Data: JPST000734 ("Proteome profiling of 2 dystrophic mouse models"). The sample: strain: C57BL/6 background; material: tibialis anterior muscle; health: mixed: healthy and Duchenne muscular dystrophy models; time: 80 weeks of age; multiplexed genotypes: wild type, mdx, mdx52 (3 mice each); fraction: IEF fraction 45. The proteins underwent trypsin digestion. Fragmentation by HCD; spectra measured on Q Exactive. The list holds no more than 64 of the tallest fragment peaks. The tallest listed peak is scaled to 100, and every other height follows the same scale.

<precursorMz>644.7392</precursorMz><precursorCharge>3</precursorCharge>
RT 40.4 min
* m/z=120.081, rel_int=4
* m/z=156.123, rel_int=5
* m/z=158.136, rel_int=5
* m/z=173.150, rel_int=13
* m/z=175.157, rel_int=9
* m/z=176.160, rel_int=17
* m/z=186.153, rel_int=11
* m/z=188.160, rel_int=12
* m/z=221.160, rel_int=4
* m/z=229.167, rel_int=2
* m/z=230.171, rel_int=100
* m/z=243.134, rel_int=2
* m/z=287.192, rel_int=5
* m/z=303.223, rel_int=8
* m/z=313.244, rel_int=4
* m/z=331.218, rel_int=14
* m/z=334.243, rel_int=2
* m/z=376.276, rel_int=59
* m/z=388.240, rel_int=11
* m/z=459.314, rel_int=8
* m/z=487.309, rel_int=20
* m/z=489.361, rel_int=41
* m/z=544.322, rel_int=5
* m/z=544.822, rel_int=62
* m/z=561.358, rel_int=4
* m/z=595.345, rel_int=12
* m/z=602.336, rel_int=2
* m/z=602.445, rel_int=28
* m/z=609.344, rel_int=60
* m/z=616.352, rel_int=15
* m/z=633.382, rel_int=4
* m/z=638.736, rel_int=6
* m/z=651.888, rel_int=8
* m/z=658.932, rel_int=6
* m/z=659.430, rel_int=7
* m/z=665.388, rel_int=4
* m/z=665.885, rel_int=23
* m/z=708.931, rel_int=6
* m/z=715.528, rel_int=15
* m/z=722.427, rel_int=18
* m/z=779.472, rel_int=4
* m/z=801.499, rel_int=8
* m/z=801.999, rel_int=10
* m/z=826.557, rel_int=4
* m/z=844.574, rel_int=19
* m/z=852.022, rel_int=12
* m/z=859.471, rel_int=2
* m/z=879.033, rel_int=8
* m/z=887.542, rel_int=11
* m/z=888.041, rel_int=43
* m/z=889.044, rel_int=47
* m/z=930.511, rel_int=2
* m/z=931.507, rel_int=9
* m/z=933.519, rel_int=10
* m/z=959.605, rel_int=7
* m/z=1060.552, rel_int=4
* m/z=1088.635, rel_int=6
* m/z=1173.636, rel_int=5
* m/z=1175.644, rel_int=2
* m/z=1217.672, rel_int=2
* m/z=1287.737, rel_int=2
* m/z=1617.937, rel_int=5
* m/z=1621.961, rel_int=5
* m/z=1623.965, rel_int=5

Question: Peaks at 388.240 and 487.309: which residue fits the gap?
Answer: It works out to 99.069, which fits valine (V) (residue mass 99.068).

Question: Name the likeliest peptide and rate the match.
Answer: [TMT6plex]-TGVEK[TMT6plex]DEIILK[TMT6plex] [99%]

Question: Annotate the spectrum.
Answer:
230.171 intact tag
544.822 b6^2+
609.344 b7^2+
376.276 y1
489.361 y2
602.445 y3
665.885 b8^2+
487.309 b3
844.574 y5
722.427 b9^2+
715.528 y4
616.352 b4
331.218 b1
388.240 b2
801.999 y10^2+ isotope
303.223 a1
459.314 a3
801.499 y10^2+
659.430 y7^2+ isotope
959.605 y6
1088.635 b6
658.932 y7^2+
638.736 precursor-18^3+
826.557 y5-18
602.336 int. EK[TMT6plex]D
1217.672 b7
243.134 int. EI

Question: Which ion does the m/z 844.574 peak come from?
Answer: Peak m/z 844.574 -> y5: the last 5 residues (EIILK), charge 1+.

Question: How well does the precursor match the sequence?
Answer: The mass error is +2.4 ppm, as the calculated m/z is 644.7377.

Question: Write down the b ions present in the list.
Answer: b1, b2, b3, b4, b6, b7, b8 and b9.

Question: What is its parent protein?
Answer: Titin (Ttn, A2ASS6), residues 13462 to 13472.